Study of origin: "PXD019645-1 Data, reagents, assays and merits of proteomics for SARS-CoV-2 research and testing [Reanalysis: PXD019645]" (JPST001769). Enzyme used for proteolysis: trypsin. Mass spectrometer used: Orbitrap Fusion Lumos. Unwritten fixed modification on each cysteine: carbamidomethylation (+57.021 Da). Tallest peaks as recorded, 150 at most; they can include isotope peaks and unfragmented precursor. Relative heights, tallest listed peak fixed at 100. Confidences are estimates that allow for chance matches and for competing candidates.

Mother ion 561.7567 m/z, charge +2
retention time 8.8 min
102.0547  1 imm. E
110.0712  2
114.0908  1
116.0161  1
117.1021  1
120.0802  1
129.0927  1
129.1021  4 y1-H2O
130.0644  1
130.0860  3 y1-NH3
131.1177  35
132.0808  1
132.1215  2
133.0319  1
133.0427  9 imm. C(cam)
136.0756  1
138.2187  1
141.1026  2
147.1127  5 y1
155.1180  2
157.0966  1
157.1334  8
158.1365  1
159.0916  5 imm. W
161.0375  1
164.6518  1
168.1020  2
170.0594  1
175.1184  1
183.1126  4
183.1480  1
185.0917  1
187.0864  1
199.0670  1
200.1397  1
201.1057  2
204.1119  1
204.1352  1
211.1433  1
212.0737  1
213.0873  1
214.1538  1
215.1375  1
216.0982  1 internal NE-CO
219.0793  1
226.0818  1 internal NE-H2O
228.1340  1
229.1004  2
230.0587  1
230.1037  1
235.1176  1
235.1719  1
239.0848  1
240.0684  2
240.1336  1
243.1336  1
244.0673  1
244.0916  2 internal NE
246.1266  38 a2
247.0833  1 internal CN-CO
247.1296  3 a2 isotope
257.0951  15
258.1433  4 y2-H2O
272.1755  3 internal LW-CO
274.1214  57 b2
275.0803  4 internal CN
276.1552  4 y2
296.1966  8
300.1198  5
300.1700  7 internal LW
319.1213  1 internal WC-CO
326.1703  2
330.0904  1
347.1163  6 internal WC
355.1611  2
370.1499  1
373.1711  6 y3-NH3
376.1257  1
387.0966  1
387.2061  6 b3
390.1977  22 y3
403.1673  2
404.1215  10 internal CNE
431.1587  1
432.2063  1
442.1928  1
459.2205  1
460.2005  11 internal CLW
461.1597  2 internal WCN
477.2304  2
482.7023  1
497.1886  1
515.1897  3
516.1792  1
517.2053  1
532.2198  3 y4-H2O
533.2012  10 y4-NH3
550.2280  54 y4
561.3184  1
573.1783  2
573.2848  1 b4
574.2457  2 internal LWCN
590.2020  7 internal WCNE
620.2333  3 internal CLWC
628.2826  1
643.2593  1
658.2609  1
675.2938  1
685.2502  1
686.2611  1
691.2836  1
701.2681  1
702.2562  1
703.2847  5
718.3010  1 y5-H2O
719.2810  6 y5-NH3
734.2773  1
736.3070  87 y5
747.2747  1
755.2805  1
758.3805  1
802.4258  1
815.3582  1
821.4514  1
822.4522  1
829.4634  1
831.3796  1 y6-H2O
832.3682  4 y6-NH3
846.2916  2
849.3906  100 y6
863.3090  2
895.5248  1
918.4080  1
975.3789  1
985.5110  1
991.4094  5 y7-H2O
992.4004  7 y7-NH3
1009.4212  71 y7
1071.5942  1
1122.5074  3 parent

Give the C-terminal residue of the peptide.
Lysine, symbol K.

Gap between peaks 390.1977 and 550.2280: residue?
Gap: 160.0303 | Match: cysteine (C) with carbamidomethylation | Residue mass: 160.0306

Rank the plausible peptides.
ICLWCNEK (0.99)

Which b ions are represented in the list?
b2, b3 and b4.

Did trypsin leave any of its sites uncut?
Zero missed sites.

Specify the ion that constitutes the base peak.
What appears at m/z 849.3906 is y6, namely the last 6 residues (LWCNEK), charge 1+.

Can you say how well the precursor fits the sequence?
The error is -0.8 ppm relative to the theoretical m/z of 561.7572.